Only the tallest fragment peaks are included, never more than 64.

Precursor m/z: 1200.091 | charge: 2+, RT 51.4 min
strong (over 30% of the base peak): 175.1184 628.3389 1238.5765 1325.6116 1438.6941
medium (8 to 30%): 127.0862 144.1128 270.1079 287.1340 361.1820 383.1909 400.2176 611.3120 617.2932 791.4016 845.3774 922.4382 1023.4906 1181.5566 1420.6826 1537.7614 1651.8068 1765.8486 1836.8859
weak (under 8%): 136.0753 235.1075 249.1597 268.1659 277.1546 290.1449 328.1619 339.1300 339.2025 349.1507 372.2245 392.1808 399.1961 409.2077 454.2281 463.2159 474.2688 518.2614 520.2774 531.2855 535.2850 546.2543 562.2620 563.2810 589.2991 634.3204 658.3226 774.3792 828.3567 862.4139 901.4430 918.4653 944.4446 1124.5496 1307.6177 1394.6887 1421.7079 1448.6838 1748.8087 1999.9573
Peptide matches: {"[Carbamyl]-KDLYANNVLSGGTTMYPGIADR": "99%"}
PTMs: carbamylation on the N-terminus
Calculated mass: 2398.1587 Da
Precursor neutral mass: 2398.167 Da
Stretches of unproven order: K1-D2, G12-T13
Ion assignments: imm. Y = 136.0753, a1 = 144.1128, y1 = 175.1184, internal-YA = 235.1075, internal-LY-CO = 249.1597, internal-PGI = 268.1659, b2-NH3 = 270.1079, internal-LY = 277.1546, b2 = 287.1340, y2 = 290.1449, internal-NNV = 328.1619, internal-PGIA = 339.2025, internal-YAN = 349.1507, y3 = 361.1820, a3 = 372.2245, b3-NH3 = 383.1909, internal-DLY = 392.1808, internal-ANNV = 399.1961, b3 = 400.2176, internal-PGIAD = 454.2281, internal-DLYA = 463.2159, y4 = 474.2688, y5 = 531.2855, a4 = 535.2850, b4-NH3 = 546.2543, b4 = 563.2810, y6-NH3 = 611.3120, b5-NH3 = 617.2932, y6 = 628.3389, b5 = 634.3204, y7-NH3 = 774.3792, y7 = 791.4016, b7-NH3 = 845.3774, y8 = 922.4382, b8-NH3 = 944.4446, y9 = 1023.4906, y11 = 1181.5566, y12 = 1238.5765, y13 = 1325.6116, y14-H2O = 1420.6826, y14 = 1438.6941, y15 = 1537.7614, y16 = 1651.8068, y17-NH3 = 1748.8087, y17 = 1765.8486, y18 = 1836.8859, y19 = 1999.9573

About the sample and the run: Species of origin: Homo sapiens. Digestion enzyme: trypsin. The technique used to fragment the peptides was HCD.